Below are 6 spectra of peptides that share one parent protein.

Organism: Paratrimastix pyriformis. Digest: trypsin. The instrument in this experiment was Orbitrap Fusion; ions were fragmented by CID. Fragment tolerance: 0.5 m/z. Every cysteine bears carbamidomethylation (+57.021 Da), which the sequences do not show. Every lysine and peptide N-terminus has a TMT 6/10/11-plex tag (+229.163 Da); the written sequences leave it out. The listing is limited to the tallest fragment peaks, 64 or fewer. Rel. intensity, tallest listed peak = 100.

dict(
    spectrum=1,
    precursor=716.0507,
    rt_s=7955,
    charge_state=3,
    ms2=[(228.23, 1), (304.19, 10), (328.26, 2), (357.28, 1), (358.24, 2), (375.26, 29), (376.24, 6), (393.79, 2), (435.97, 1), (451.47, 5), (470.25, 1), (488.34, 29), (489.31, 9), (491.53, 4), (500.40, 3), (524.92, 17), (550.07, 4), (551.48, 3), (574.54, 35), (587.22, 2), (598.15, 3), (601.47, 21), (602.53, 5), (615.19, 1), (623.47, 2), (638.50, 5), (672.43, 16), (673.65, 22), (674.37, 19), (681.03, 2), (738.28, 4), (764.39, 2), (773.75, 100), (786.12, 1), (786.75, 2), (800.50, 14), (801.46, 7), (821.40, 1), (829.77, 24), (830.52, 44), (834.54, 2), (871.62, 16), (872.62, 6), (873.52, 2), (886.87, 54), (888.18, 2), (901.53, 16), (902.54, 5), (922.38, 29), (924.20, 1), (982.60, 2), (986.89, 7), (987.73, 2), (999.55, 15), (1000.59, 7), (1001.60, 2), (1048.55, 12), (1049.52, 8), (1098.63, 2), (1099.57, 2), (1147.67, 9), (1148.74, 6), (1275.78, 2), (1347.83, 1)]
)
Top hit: LDEQADFVQAQALLAER - high, 99%
Peaks accounted for:
* 304.19 = y_2
* 375.26 = y_3
* 488.34 = y_4
* 601.47 = y_5
* 672.43 = y_6
* 800.50 = y_7
* 871.62 = y_8
* 999.55 = y_9
* 500.40 = y_9^2
* 1098.63 = y_10
* 550.07 = y_10^2
* 623.47 = y_11^2
* 393.79 = b_5^2
* 901.53 = b_6
* 1048.55 = b_7
* 524.92 = b_7^2
* 1147.67 = b_8
* 574.54 = b_8^2
* 1275.78 = b_9
* 638.50 = b_9^2
* 673.65 = b_10^2
* 773.75 = b_12^2
* 829.77 = b_13^2
* 886.87 = b_14^2
* 922.38 = b_15^2
* 982.60 = y_9-NH3
* 764.39 = b_12-H2O^2
* 376.24 = y_3+i
* 489.31 = y_4+i
* 602.53 = y_5+i
* 801.46 = y_7+i
* 872.62 = y_8+i
* 1000.59 = y_9+i
* 1049.52 = b_7+i
* 1148.74 = b_8+i

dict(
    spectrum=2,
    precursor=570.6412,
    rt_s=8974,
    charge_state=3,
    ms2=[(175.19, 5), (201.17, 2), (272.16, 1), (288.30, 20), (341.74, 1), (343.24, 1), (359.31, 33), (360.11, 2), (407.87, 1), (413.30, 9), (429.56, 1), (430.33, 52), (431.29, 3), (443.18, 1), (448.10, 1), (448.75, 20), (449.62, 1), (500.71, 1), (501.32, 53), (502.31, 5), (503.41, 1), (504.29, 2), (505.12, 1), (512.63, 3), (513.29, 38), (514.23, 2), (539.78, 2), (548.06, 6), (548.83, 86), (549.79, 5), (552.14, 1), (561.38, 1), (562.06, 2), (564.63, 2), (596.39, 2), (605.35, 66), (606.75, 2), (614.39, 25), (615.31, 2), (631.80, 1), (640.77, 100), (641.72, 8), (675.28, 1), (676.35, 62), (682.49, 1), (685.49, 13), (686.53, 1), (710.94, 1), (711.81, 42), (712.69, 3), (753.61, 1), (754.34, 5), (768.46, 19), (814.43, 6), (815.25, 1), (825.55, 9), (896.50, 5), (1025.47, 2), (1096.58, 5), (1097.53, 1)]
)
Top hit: YMTEAAEALAAALR - high, 99%
Peaks accounted for:
* 175.19 = y_1
* 288.30 = y_2
* 359.31 = y_3
* 430.33 = y_4
* 501.32 = y_5
* 614.39 = y_6
* 685.49 = y_7
* 814.43 = y_8
* 754.34 = b_4
* 825.55 = b_5
* 896.50 = b_6
* 448.75 = b_6^2
* 1025.47 = b_7
* 513.29 = b_7^2
* 1096.58 = b_8
* 548.83 = b_8^2
* 605.35 = b_9^2
* 640.77 = b_10^2
* 676.35 = b_11^2
* 711.81 = b_12^2
* 768.46 = b_13^2
* 413.30 = y_4-NH3 or b_5^2
* 431.29 = y_4+i
* 502.31 = y_5+i
* 615.31 = y_6+i
* 686.53 = y_7+i
* 815.25 = y_8+i
* 1097.53 = b_8+i

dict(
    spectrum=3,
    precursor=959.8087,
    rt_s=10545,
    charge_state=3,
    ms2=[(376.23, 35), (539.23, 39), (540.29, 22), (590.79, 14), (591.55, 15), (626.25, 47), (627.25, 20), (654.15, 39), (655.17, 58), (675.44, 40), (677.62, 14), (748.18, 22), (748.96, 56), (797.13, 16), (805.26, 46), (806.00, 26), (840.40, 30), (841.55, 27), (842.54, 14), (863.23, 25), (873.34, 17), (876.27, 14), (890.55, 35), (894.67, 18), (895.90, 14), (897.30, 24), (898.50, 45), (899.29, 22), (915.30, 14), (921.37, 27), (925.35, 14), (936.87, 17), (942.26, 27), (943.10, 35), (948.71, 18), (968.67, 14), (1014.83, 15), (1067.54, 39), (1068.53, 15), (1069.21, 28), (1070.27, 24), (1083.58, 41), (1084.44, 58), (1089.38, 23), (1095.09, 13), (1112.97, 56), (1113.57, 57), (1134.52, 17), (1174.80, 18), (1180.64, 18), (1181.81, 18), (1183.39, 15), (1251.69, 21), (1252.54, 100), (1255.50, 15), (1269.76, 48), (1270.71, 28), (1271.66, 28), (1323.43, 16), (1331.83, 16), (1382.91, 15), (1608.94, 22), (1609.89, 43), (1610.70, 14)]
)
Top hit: MNTVMGGFLADEIWDQWDYK - high, 99%
Peaks accounted for:
* 376.23 = y_1
* 539.23 = y_2
* 654.15 = y_3
* 840.40 = y_4
* 968.67 = y_5
* 1083.58 = y_6
* 1269.76 = y_7
* 1382.91 = y_8
* 675.44 = b_4
* 863.23 = b_6
* 1067.54 = b_8
* 1180.64 = b_9
* 626.25 = b_10^2
* 1608.94 = b_13
* 805.26 = b_13^2
* 1112.97 = b_17^2
* 1251.69 = b_10 or b_19^2
* 1068.53 = b_8+i
* 1270.71 = y_7+i

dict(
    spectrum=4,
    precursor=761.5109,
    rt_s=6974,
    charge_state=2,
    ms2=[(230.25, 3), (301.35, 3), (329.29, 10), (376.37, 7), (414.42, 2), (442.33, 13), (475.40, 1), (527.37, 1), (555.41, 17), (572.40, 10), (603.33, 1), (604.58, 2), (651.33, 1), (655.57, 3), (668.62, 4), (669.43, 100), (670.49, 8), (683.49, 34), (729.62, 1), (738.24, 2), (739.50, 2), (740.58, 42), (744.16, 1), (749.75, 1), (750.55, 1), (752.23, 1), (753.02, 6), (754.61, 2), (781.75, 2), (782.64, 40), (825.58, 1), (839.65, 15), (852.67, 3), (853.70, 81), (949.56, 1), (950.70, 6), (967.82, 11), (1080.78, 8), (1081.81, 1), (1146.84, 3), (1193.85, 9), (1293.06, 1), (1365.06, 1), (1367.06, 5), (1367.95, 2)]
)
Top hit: VLLQVAPPVK - high, 99%
Peaks accounted for:
* 376.37 = y_1
* 475.40 = y_2
* 572.40 = y_3
* 669.43 = y_4
* 740.58 = y_5
* 839.65 = y_6
* 967.82 = y_7
* 1080.78 = y_8
* 1193.85 = y_9
* 329.29 = b_1
* 442.33 = b_2
* 683.49 = b_4
* 782.64 = b_5
* 853.70 = b_6
* 1146.84 = b_9
* 301.35 = a_1
* 414.42 = a_2
* 655.57 = a_4
* 754.61 = a_5
* 555.41 = b_3 or y_3-NH3
* 670.49 = y_4+i
* 1081.81 = y_8+i

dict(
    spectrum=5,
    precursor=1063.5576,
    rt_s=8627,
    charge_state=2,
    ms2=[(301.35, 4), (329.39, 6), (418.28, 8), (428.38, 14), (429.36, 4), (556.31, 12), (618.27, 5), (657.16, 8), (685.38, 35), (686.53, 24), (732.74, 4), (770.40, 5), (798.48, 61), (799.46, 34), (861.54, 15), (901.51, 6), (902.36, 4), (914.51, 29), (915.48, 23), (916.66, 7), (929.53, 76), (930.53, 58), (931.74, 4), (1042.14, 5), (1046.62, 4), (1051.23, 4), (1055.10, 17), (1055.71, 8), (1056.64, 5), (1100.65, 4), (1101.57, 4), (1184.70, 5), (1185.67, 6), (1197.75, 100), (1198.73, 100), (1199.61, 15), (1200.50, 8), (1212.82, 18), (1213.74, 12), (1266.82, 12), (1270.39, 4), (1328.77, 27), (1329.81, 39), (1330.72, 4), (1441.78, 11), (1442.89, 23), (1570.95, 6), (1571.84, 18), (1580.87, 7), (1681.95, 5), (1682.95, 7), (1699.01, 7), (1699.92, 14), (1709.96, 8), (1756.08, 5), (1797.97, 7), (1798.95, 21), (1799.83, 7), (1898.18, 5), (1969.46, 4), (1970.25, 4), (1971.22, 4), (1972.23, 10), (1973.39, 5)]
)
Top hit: VVQELMPWPAQAEWGR - high, 99%
Peaks accounted for:
* 418.28 = y_3
* 618.27 = y_5
* 914.51 = y_8
* 1100.65 = y_9
* 1197.75 = y_10
* 1328.77 = y_11
* 1441.78 = y_12
* 1570.95 = y_13
* 1699.01 = y_14
* 1797.97 = y_15
* 329.39 = b_1
* 428.38 = b_2
* 556.31 = b_3
* 685.38 = b_4
* 798.48 = b_5
* 929.53 = b_6
* 1212.82 = b_8
* 1681.95 = y_14-NH3
* 301.35 = a_1
* 770.40 = a_5
* 901.51 = a_6
* 1184.70 = a_8
* 429.36 = b_2+i
* 799.46 = b_5+i
* 1213.74 = b_8+i

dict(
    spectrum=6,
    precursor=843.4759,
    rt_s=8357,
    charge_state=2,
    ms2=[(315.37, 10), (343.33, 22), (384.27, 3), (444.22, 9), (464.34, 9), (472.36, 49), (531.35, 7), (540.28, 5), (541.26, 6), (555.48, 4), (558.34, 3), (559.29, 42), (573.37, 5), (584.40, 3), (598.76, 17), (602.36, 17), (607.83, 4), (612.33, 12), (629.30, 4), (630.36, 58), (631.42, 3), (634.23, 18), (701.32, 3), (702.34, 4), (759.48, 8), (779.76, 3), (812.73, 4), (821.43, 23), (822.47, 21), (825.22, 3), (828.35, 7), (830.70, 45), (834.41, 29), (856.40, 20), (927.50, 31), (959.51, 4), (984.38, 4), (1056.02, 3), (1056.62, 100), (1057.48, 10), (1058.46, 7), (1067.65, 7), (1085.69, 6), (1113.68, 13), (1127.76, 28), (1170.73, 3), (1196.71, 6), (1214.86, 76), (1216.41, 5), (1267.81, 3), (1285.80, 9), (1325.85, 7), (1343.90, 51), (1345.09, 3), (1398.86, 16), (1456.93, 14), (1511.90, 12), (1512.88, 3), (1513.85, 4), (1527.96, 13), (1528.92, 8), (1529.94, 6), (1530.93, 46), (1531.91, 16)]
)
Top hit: LESAPEAWTALLR - high, 99%
Peaks accounted for:
* 573.37 = y_5
* 759.48 = y_6
* 830.70 = y_7
* 959.51 = y_8
* 1056.62 = y_9
* 1127.76 = y_10
* 1214.86 = y_11
* 1343.90 = y_12
* 343.33 = b_1
* 559.29 = b_3
* 630.36 = b_4
* 856.40 = b_6
* 927.50 = b_7
* 1113.68 = b_8
* 1285.80 = b_10
* 1398.86 = b_11
* 1511.90 = b_12
* 384.27 = y_3-NH3
* 812.73 = y_7-H2O
* 1325.85 = y_12-H2O
* 541.26 = b_3-H2O
* 612.33 = b_4-H2O
* 1267.81 = b_10-H2O
* 315.37 = a_1
* 444.22 = a_2
* 531.35 = a_3
* 602.36 = a_4
* 1085.69 = a_8
* 472.36 = y_4 or b_2
* 834.41 = p-H2O^2
* 631.42 = b_4+i
* 1057.48 = y_9+i
* 1345.09 = y_12+i
* 1512.88 = b_12+i

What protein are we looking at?
6-deoxyerythronolide-B synthase EryA1 (PAPYR_2110, A0ABQ8UUU9).